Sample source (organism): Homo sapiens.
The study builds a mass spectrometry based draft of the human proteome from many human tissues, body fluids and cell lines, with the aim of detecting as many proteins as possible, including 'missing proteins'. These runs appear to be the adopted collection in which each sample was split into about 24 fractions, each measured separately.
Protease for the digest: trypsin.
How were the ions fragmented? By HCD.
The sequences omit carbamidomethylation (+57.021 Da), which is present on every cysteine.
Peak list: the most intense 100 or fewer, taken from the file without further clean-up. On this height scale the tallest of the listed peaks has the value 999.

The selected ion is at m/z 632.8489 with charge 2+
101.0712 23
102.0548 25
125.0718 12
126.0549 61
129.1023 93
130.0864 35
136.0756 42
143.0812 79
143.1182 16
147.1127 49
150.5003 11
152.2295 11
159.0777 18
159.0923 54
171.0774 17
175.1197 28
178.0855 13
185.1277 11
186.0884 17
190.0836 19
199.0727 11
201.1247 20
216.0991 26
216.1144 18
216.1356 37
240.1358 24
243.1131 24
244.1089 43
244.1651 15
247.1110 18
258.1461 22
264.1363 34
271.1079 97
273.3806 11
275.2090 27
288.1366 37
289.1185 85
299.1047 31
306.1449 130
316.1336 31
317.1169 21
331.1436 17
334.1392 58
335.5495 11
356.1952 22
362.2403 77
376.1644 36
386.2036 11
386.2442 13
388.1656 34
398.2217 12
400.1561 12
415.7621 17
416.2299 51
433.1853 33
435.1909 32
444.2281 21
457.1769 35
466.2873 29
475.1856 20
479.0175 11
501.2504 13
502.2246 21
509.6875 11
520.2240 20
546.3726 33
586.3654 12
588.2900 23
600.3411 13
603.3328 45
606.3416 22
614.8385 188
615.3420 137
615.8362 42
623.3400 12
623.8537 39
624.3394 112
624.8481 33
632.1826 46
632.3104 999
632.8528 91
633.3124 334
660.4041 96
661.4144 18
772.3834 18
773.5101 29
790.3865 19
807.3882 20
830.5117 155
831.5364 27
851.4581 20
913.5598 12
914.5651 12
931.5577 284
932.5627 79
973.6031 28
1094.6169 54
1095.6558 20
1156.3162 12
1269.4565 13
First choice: (+42.01)-QYTGINAISKK
Conf.: secure
Intensity explained: 37% | Protein: Actin-related protein 3 (ACTR3, P61158) | Observed mass: 1263.683 Da | Stretches of unproven order: G4-I5
Fragment ions: 101.0712 -> imm Q; 129.1023 -> y1-H2O; 130.0864 -> y1-NH3; 136.0756 -> imm Y; 143.0812 -> a1; 147.1127 -> y1; 159.0777 -> int. TG; 171.0774 -> b1; 185.1277 -> int. AI; 186.0884 -> int. NA; 201.1247 -> int. IS; 216.1356 -> int. SK; 275.2090 -> y2; 306.1449 -> a2; 316.1336 -> b2-H2O; 317.1169 -> b2-NH3; 334.1392 -> b2; 356.1952 -> int. GINA; 362.2403 -> y3; 386.2036 -> int. TGIN; 415.7621 -> y8^2; 435.1909 -> b3; 466.2873 -> y9^2; 475.1856 -> b4-NH3; 546.3726 -> y5; 623.8537 -> prec-H2O^2; 624.3394 -> prec-NH3^2; 632.8528 -> prec^2; 660.4041 -> y6; 790.3865 -> b7; 830.5117 -> y8; 913.5598 -> y9-H2O; 914.5651 -> y9-H2O M+1; 931.5577 -> y9; 932.5627 -> y9 M+1; 1094.6169 -> y10